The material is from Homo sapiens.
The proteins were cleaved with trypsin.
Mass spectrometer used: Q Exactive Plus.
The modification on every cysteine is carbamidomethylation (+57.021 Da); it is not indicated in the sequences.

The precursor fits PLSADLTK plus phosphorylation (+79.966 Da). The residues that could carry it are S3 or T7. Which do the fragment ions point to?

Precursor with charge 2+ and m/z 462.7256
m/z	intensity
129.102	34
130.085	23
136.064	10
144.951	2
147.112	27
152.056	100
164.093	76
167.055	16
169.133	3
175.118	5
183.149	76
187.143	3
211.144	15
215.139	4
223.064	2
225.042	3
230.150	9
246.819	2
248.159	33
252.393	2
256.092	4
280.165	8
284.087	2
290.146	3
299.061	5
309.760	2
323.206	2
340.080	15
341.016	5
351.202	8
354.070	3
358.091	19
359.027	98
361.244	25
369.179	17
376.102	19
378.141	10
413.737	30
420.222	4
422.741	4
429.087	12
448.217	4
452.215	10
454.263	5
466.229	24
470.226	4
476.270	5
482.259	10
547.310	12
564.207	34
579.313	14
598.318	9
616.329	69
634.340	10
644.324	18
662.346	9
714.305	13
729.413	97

Ion(s) y2 at 248.159, y3 at 361.244 and b5 at 564.207: match for S3, no match for T7. Answer: S3 (PLS[+79.9663]ADLTK).

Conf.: 99%
Peak labels:
ion	m/z
y1	147.112
y2	248.159
y3	361.244
y4	476.270
y5	547.310
y6	714.305
b2	211.144
b3	378.141
b5	564.207
y1-18	129.102
y1-17	130.085
y2-18	230.150
y6-98	616.329
y7-98	729.413
b3-98	280.165
b4-98	351.202
b5-98	466.229
b6-98	579.313
a2	183.149
precursor-98^2+	413.737
int LT-28	187.143
int LT	215.139
int S[+79.9663]AD	354.070